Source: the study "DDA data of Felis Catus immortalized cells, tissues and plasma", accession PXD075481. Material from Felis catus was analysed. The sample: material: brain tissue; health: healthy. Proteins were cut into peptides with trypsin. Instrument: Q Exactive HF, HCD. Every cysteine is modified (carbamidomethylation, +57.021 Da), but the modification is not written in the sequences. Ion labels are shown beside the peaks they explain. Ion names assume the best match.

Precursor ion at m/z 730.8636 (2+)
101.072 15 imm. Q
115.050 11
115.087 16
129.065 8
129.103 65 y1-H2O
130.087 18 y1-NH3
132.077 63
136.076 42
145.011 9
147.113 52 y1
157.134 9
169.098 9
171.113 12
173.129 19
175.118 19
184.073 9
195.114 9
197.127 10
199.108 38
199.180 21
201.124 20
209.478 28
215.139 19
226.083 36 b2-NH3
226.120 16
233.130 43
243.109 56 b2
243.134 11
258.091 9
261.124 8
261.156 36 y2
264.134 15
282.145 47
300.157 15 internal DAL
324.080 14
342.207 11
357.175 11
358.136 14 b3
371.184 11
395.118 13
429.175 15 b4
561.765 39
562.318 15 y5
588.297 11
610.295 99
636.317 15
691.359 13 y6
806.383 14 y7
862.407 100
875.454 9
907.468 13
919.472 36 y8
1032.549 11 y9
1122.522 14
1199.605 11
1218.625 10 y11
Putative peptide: NQDALLDESTLNK
Probability: 99%
Next best: none close
Mods: none; Elemental formula: C60H101N17O25; Error: -1.9 ppm; Explained intensity: 32%; Bond coverage: 9 of 12; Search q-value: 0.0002; Source protein: Zinc finger protein 483 (ZNF483, A0ABI7WH18); Residues: 247-259; Organism: Felis catus; Order not fixed by the main ion series: N1-Q2, S9-L11